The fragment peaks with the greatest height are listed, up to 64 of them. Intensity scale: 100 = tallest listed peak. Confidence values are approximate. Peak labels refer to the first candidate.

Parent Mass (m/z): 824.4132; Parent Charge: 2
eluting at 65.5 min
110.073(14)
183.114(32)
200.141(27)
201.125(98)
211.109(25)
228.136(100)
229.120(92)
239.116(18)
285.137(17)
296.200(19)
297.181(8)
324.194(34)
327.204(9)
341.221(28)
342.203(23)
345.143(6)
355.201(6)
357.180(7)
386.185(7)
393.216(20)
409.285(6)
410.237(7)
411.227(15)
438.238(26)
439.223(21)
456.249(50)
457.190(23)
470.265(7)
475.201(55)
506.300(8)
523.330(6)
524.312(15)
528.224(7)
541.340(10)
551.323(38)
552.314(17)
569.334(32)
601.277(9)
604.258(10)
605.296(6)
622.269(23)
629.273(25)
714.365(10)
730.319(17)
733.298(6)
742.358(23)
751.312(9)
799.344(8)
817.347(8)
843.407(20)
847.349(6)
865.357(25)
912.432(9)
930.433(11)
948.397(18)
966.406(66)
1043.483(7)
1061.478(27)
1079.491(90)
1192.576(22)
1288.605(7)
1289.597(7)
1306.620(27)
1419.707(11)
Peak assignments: 475.201 (y4); 622.269 (y5 +F); 751.312 (y6 +E); 865.357 (y7 +N); 966.406 (y8 +T); 1079.491 (y9 +L); 1192.576 (y10 +I); 1306.620 (y11 +N); 1419.707 (y12 +L); 229.120 (b2 +EV); 342.203 (b3 +L); 456.249 (b4 +N); 569.334 (b5 +I); 457.190 (y4-H2O); 604.258 (y5-H2O); 733.298 (y6-H2O); 847.349 (y7-H2O); 948.397 (y8-H2O); 1061.478 (y9-H2O); 1288.605 (y11-H2O); 1289.597 (y11-NH3); 211.109 (b2-H2O); 324.194 (b3-H2O); 438.238 (b4-H2O); 439.223 (b4-NH3); 551.323 (b5-H2O); 201.125 (a2); 541.340 (a5); 200.141 (int. LN-CO); 228.136 (int. LN); 239.116 (int. HT); 285.137 (int. FH); 327.204 (int. VLN); 341.221 (int. LNI); 345.143 (int. TNE); 386.185 (int. FHT); 528.224 (int. NEFH); 110.073 (immonium H)
Possible peptides:
1) EVLNILTNEFHTSM | almost certain
Molecular formula: C72H114N18O24S
Monoisotopic mass: 1646.7974 Da
Explained intensity: 77%

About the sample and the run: The sample originates from Homo sapiens. Fragmentation technique: HCD.